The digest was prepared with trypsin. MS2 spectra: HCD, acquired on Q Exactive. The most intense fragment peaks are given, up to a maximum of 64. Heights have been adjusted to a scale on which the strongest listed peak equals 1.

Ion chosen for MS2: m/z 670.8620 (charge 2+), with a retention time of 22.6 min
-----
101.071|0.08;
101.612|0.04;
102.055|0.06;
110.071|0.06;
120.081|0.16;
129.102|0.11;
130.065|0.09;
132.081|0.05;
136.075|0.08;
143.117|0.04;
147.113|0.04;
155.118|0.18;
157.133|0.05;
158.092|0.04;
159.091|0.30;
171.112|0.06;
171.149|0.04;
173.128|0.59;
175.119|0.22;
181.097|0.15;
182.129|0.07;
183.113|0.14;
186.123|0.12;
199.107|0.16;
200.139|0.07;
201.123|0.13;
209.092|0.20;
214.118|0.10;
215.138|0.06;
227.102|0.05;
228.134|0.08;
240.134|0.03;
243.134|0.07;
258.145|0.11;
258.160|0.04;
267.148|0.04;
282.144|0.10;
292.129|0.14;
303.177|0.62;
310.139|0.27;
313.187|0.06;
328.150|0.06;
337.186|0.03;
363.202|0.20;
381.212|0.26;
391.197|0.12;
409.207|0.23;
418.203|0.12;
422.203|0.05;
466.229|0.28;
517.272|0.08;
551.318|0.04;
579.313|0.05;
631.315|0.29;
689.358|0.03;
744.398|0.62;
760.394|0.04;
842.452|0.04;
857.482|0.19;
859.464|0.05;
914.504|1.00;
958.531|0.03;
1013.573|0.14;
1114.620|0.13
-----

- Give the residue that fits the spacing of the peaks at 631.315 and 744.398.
  Between the peaks lies a gap of 113.083, matching leucine or isoleucine (L/I), for which the residue mass is 113.084.

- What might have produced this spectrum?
  EPTVGILNVDGAR (confidence 0.99)

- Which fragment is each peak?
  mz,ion
102.055,a1
143.117,int GI-CO
158.092,y1-NH3
171.112,int GI
173.128,int TV-CO
175.119,y1
183.113,int TV-H2O
186.123,int NV-CO
199.107,a2
200.139,int LN-CO
201.123,int TV
209.092,b2-H2O
214.118,int NV
227.102,b2
228.134,int LN
240.134,int TVG-H2O
258.145,int TVG
303.177,y3
310.139,b3-H2O
328.150,b3
409.207,b4-H2O
418.203,y4
466.229,b5-H2O
517.272,y5
579.313,b6-H2O
631.315,y6
744.398,y7
857.482,y8
914.504,y9
1013.573,y10
1114.620,y11

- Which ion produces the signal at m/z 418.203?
  m/z 418.203, ion y4, the last 4 residues (DGAR), charge 1+.

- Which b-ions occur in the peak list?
  b2 and b3.

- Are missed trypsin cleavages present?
  No missed cleavages.

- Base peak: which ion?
  m/z: 914.504 | Ion: y9 | Description: the last 9 residues (GILNVDGAR), charge 1+